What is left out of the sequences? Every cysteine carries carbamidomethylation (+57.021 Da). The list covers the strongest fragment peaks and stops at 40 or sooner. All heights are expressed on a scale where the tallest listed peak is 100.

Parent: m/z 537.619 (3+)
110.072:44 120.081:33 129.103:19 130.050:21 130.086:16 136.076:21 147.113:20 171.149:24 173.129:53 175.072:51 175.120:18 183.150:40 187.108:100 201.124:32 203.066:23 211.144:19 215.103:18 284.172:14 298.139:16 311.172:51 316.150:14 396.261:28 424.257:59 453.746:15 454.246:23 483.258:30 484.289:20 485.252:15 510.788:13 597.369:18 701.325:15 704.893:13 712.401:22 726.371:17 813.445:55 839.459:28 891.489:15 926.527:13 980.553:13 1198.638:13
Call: DSPLSNALTDLSLHK
Match confidence: firm
Formula: C69H115N19O25
Bonds covered: 9 of 14
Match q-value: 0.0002
Neutral mass: 1609.835 Da
Peaks accounted for: 110.072 [H immonium]; 129.103 [y1-H2O]; 130.086 [y1-NH3]; 147.113 [y1]; 175.072 [a2]; 203.066 [b2]; 284.172 [y2]; 298.139 [int(DLS-H2O)]; 316.150 [int(DLS)]; 483.258 [int(PLSNA)]; 484.289 [y4]; 597.369 [y5]; 704.893 [y13++]; 712.401 [y6]; 813.445 [y7]; 926.527 [y8]; 980.553 [y9-NH3]; 1198.638 [y11]

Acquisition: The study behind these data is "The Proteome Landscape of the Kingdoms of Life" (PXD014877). Conditions of this sample: organism: Gallus gallus; fraction: high-pH fraction 7. The protein sample was treated with trypsin for digestion. Instrument: Q Exactive, HCD.